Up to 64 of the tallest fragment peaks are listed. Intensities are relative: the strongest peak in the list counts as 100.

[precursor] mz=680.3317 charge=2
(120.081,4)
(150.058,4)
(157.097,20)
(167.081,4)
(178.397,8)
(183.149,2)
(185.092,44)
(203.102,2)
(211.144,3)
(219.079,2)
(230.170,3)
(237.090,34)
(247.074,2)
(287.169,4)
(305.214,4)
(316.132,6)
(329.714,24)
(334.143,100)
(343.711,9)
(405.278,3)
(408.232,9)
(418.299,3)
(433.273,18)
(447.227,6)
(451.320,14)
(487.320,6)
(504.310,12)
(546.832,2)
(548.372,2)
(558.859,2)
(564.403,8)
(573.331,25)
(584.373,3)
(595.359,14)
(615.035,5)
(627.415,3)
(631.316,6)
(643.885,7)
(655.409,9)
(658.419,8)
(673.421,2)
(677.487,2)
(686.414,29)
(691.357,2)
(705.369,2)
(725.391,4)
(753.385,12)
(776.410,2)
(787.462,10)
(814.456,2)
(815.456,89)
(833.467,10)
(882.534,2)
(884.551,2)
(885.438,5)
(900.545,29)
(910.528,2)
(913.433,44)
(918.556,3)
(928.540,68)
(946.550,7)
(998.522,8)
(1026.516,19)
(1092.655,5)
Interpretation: (+304.21)-QAS(+79.97)IELPSM, probability 99%
Modifications: a TMTpro tag on the N-terminus and phosphorylation on S3 | Calculated mass: 1358.6478 Da | Error: +0.8 ppm | Explained intensity: 68% | From protein: Lymphocyte-specific protein 1 (LSP1, P33241) | Residues: 250-258 | Taxon: Homo sapiens | Observed mass: 1358.649 Da | Peptide ends: one end was not made by the enzyme
Peak labels:
ion	m/z
y3	334.143
b5-H3PO4	815.456
b6-H3PO4	928.540
b5	913.433
internal PS	185.092
y2	237.090
b4-H3PO4	686.414
b3-H3PO4	573.331
internal PS-CO	157.097
b6	1026.516
b1	433.273
b2	504.310
a6	998.522
y3-H2O	316.132
y4	447.227
a5	885.438
cleaved tag	305.214
y1	150.058
internal PS-H2O	167.081
a1	405.278
internal LP	211.144
internal LP-CO	183.149
y2-H2O	219.079

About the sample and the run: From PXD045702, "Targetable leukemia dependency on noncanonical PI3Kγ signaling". The sample was prepared from Homo sapiens. The digesting enzyme was trypsin. Acquisition: HCD on Orbitrap Fusion Lumos.